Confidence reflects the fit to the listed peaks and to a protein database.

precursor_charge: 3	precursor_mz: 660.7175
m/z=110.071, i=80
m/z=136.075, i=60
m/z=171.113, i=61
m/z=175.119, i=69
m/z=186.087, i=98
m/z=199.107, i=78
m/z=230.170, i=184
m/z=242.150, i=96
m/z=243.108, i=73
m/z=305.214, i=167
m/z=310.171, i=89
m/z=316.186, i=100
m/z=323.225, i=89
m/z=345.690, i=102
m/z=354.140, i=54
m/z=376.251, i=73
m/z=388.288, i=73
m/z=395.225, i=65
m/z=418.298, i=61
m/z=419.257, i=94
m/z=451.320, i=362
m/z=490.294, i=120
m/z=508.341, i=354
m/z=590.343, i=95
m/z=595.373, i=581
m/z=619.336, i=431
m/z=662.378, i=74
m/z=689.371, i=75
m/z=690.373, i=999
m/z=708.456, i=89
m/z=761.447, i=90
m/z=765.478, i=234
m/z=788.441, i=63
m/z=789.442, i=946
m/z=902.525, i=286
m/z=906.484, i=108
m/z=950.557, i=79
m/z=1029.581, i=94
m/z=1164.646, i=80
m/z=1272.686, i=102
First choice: [TMTpro]-NAEAVLQGQGLSGK[TMTpro], very strong
Calculated mass: 1979.1297 Da
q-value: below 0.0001
Protein's organism: Mus musculus
Order not fixed by the main ion series: G8-Q9
Ion assignments: 451.32: y1 +K[TMTpro] | 508.34: y2 +G | 595.37: y3 +S | 708.46: y4 +L | 765.48: y5 +G | 950.56: y7 +GQ | 419.26: b1 +[TMTpro]-N | 490.29: b2 +A | 619.34: b3 +E | 690.37: b4 +A | 789.44: b5 +V | 902.53: b6 +L | 1272.69: b10 | 662.38: a4 | 761.45: a5 | 171.11: int AV | 186.09: int QG | 242.15: int LQ | 243.11: int GQG | 305.21: whole tag

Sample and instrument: Sample origin: Mus musculus. Proteins were cut into peptides with trypsin. The instrument was Orbitrap Fusion Lumos.